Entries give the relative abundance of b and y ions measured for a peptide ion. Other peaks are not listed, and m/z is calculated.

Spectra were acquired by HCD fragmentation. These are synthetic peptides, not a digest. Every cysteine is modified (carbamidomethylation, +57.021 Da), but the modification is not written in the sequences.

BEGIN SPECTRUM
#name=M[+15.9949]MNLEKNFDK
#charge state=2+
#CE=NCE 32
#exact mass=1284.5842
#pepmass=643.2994
M/Z | height [%] | Annotation
----- | ----- | -----
147.113 | 100 | y1
262.140 | 30 | y2
279.083 | 36 | b2
393.126 | 30 | b3
409.208 | 12 | y3
504.261 | 23 | y8 2+
506.210 | 11 | b4
523.251 | 31 | y4
651.346 | 27 | y5
780.389 | 31 | y6
893.473 | 32 | y7
1007.516 | 54 | y8
1138.556 | 13 | y9
END SPECTRUM

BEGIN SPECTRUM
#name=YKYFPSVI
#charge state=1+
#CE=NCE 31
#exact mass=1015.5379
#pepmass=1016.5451
M/Z | height [%] | Annotation
----- | ----- | -----
231.170 | 17 | y2
292.166 | 41 | b2
318.202 | 5 | y3
415.255 | 100 | y4
455.229 | 49 | b3
562.324 | 39 | y5
602.297 | 57 | b4
699.350 | 3 | b5
786.382 | 4 | b6
853.482 | 6 | y7
885.451 | 17 | b7
END SPECTRUM

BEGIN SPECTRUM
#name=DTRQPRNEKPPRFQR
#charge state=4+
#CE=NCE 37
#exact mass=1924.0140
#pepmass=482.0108
M/Z | height [%] | Annotation
----- | ----- | -----
175.119 | 100 | y1
217.082 | 22 | b2
303.178 | 14 | y2
352.204 | 9 | y5 2+
373.183 | 25 | b3
377.701 | 17 | b6 2+
400.730 | 92 | y6 2+
408.214 | 16 | b10 3+
434.723 | 8 | b7 2+
443.250 | 27 | y10 3+
450.246 | 55 | y3
464.777 | 78 | y7 2+
475.600 | 82 | y11 3+
492.599 | 6 | b12 3+
499.244 | 26 | b8 2+
501.242 | 23 | b4
518.287 | 64 | y12 3+
529.299 | 28 | y8 2+
563.292 | 31 | b9 2+
584.308 | 22 | b14 3+
586.320 | 47 | y9 2+
END SPECTRUM

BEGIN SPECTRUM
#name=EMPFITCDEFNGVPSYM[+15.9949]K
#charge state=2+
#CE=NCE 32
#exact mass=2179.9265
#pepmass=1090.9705
M/Z | height [%] | Annotation
----- | ----- | -----
147.113 | 5 | y1
261.090 | 11 | b2
294.148 | 11 | y2
358.143 | 2 | b3
457.212 | 9 | y3
505.212 | 6 | b4
544.244 | 4 | y4
618.296 | 3 | b5
641.296 | 100 | y5
740.365 | 4 | y6
797.386 | 5 | y7
911.429 | 6 | y8
960.929 | 3 | y16 2+
1058.498 | 4 | y9
1187.540 | 3 | y10
1302.567 | 4 | y11
1441.576 | 2 | b12
1462.598 | 3 | y12
1563.645 | 11 | y13
1676.729 | 2 | y14
END SPECTRUM

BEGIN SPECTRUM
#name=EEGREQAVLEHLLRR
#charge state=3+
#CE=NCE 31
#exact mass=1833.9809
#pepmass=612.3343
M/Z | height [%] | Annotation
----- | ----- | -----
175.119 | 83 | y1
259.092 | 3 | b2
279.198 | 3 | y4 2+
331.220 | 5 | y2
347.727 | 100 | y5 2+
400.680 | 7 | b7 2+
412.248 | 11 | y6 2+
444.304 | 16 | y3
450.215 | 6 | b8 2+
468.791 | 13 | y7 2+
472.215 | 4 | b4
506.757 | 3 | b9 2+
518.325 | 8 | y8 2+
553.843 | 16 | y9 2+
557.388 | 11 | y4
617.873 | 20 | y10 2+
639.807 | 19 | b11 2+
682.394 | 26 | y11 2+
694.447 | 7 | y5
696.349 | 6 | b12 2+
752.891 | 4 | b13 2+
800.353 | 9 | b7
830.942 | 42 | b14 2+
899.422 | 11 | b8
1012.506 | 7 | b9
1141.548 | 28 | b10
END SPECTRUM

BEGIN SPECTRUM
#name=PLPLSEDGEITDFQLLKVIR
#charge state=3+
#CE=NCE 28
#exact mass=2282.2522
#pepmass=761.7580
M/Z | height [%] | Annotation
----- | ----- | -----
175.119 | 6 | y1
211.144 | 62 | b2
288.203 | 3 | y2
308.197 | 4 | b3
314.729 | 1 | y5 2+
371.271 | 2 | y6 2+
387.271 | 6 | y3
421.281 | 4 | b4
508.313 | 1 | b5
508.834 | 7 | y8 2+
515.366 | 6 | y4
566.348 | 2 | y9 2+
616.872 | 4 | y10 2+
628.450 | 6 | y5
637.356 | 2 | b6
673.414 | 4 | y11 2+
737.935 | 1 | y12 2+
741.535 | 6 | y6
766.446 | 11 | y13 2+
823.959 | 11 | y14 2+
869.593 | 4 | y7
888.481 | 11 | y15 2+
931.997 | 50 | y16 2+
938.447 | 3 | b9
988.539 | 13 | y17 2+
1016.661 | 5 | y8
1037.065 | 100 | y18 2+
1051.531 | 2 | b10
1093.607 | 3 | y19 2+
1131.688 | 3 | y9
1232.736 | 4 | y10
1267.605 | 2 | b12
1345.820 | 2 | y11
1531.884 | 2 | y13
END SPECTRUM